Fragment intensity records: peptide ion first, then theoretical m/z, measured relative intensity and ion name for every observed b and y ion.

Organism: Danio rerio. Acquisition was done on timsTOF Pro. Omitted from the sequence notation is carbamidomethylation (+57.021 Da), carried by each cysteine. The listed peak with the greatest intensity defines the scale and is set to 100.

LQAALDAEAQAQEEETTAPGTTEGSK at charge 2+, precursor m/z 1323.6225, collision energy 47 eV
234.145/30 y2+
242.150/19 b2+
291.166/38 y3+
313.187/36 b3+
384.224/17 b4+
420.209/26 y4+
497.308/45 b5+
521.257/19 y5+
612.335/15 b6+
679.326/16 y7+
683.372/24 b7+
776.378/100 y8+
812.415/37 b8+
847.416/39 y9+
883.452/10 b9+
948.463/31 y10+
1011.511/25 b10+
1049.511/15 y11+
1082.548/26 b11+
1210.606/10 b12+
1436.639/10 y14+

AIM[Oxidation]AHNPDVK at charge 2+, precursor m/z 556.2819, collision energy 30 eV
246.181/52 y2+
332.164/30 b3+
361.208/80 y3+
403.201/58 b4+
458.261/54 y4+
540.260/66 b5+
572.304/100 y5+
654.303/58 b6+
709.363/79 y6+
780.400/73 y7+
866.383/61 b8+
927.435/35 y8+
965.451/70 b9+

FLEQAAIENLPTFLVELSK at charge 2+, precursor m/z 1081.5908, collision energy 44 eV
261.160/56 b2+
347.229/92 y3+
390.202/55 b3+
476.271/92 y4+
518.261/100 b4+
575.340/91 y5+
589.298/62 b5+
660.335/88 b6+
688.424/59 y6+
773.419/56 b7+
835.492/75 y7+
902.462/73 b8+
936.540/14 y8+
1016.505/17 b9+
1033.593/47 y9+
1129.589/59 b10+
1146.677/39 y10+
1260.720/16 y11+
1389.762/16 y12+

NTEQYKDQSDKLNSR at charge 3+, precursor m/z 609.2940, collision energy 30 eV
309.190/80 y5++
376.194/57 y3+
489.278/47 y4+
531.762/66 y9++
595.810/51 y10++
617.373/57 y5+
636.262/10 b5+
669.302/100 b11++
677.341/51 y11++
732.400/16 y6+
805.892/45 y13++
947.490/10 y8+
1062.517/14 y9+

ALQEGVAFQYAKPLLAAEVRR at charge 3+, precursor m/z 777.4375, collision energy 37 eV
185.128/5 b2+
280.169/1 y4++
313.187/27 b3+
315.688/4 y5++
331.220/3 y2+
351.206/5 y6++
407.748/3 y7++
430.288/4 y3+
442.230/6 b4+
499.251/10 b5+
512.817/11 y9++
559.331/6 y4+
576.864/5 y10++
598.320/5 b6+
612.383/3 y11++
630.368/13 y5+
669.357/3 b7+
693.914/22 y12++
701.405/4 y6+
757.944/27 y13++
758.912/1 b14++
814.489/3 y7+
816.425/1 b8+
831.478/66 y14++
850.972/2 b16++
866.996/100 y15++
916.531/3 y16++
927.573/1 y8+
944.484/1 b9+
945.041/63 y17++
1000.546/2 b19++
1009.563/15 y18++
1024.626/10 y9+
1073.592/28 y19++
1078.597/2 b20++
1130.134/1 y20++
1152.721/2 y10+
1178.584/2 b11+
1223.758/1 y11+
1386.822/1 y12+

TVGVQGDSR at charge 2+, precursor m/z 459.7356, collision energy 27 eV
258.145/13 b3+
262.151/50 y2+
357.213/12 b4+
434.199/30 y4+
485.272/5 b5+
542.293/13 b6+
562.258/66 y5+
661.326/9 y6+
718.348/100 y7+
817.416/20 y8+

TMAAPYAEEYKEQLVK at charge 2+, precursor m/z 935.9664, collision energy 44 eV
233.095/12 b2+
246.181/13 y2+
304.133/100 b3+
359.265/15 y3+
375.170/55 b4+
472.222/15 b5+
487.324/33 y4+
616.366/13 y5+
635.286/10 b6+
706.323/15 b7+
744.461/14 y6+
835.365/4 b8+
907.525/22 y7+
964.408/16 b9+
1036.567/14 y8+
1127.471/2 b10+
1165.610/10 y9+
1236.647/11 y10+
1255.566/2 b11+
1496.763/2 y12+
1512.667/2 b13+